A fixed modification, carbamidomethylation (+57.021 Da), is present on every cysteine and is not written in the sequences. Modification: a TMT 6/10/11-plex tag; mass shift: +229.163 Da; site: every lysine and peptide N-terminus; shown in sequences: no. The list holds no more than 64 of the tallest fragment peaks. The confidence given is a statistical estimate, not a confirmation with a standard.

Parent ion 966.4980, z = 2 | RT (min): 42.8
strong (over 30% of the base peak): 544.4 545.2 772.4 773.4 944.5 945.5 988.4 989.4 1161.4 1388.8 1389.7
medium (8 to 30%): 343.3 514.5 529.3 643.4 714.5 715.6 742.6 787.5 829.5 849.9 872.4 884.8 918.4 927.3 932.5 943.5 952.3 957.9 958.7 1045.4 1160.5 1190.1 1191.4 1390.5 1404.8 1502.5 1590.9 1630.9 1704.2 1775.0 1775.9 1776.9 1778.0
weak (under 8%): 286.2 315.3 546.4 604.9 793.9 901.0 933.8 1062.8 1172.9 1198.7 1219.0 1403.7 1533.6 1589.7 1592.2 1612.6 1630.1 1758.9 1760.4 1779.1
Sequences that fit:
#1 IGENVSDTDLDLQQR | 99%
Elemental formula: C77[13C]4H135N22[15N]O31; Backbone bonds with an ion: 10 of 14; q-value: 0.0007; Source protein: Gamma-tubulin complex component 6 (Tubgcp6, G5E8P0); Location: 1213-1227; Taxon: Mus musculus; Residues the ladder does not order: G2-E3, L10-D11, L12-Q13, Q14-R15
Explained peaks:
544.4 y4
772.4 y6
988.4 y8
1403.7 y12
1589.7 y14
343.3 b1
529.3 b3
643.4 b4
742.6 b5
829.5 b6
944.5 b7
1045.4 b8
1160.5 b9
1388.8 b11
1630.1 b13
286.2 y2-NH3
315.3 a1
714.5 a5
773.4 y6+i
945.5 b7+i

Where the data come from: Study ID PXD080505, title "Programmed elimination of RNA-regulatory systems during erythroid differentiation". The study's record names Homo sapiens and Mus musculus. The sample: material: sorted blood reticulocytes; method: TMT multiplexed, SPS-MS3 with FAIMS; fraction: BPRP fraction 06. Proteins were proteolysed with trypsin. Precursor fragmentation: CID. Fragment m/z values are accurate only to about 0.5.